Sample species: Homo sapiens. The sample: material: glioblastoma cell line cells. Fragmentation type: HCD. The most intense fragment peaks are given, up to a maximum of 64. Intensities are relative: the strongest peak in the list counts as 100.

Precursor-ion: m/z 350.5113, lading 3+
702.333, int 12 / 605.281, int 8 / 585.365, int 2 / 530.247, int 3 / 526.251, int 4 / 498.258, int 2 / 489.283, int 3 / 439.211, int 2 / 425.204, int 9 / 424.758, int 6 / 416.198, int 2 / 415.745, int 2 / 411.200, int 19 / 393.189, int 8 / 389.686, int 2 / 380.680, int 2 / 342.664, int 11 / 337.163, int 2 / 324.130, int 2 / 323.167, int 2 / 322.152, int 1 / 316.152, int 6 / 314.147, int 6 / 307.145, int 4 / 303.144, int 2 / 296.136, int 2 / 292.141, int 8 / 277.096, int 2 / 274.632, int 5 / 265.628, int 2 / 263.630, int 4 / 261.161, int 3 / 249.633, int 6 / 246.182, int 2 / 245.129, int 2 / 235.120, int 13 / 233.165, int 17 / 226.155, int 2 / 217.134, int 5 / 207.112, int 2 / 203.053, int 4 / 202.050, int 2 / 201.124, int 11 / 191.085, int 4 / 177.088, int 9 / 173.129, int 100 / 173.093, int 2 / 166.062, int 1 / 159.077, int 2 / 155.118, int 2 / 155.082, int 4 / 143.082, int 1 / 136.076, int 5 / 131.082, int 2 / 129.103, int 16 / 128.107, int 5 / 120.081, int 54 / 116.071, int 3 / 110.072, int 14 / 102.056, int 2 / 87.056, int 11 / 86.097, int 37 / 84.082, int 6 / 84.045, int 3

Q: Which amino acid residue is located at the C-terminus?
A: The residue is alanine (A).

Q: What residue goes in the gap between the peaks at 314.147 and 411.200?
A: The gap amounts to 97.053; the matching residue is proline (P) at residue mass 97.053.

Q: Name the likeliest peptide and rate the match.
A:
- SLFPGHPHSA (99%)

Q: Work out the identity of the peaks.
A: 173.13 = a2+ | 120.08 = imm F | 86.10 = imm L/I | 411.20 = y4+ | 233.17 = internal LF-CO | 110.07 = imm H | 235.12 = internal HP | 702.33 = y7+ | 201.12 = b2+ | 342.66 = y7-H2O++ | 425.20 = y8++ | 177.09 = y2+ | 292.14 = internal PGH | 605.28 = y6+ | 393.19 = y4-H2O+ | 314.15 = y3+ | 274.63 = y5++ | 217.13 = internal FP-CO | 155.08 = internal PG | 526.25 = internal PGHPH | 261.16 = internal LF | 530.25 = y5-H2O+ | 245.13 = internal FP | 439.21 = internal FPGH | 416.20 = y8-H2O++ | 159.08 = y2-H2O+ | 296.14 = y3-H2O+ | 265.63 = y5-H2O++ | 303.14 = y6++ | 322.15 = internal PHS

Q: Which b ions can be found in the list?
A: b2.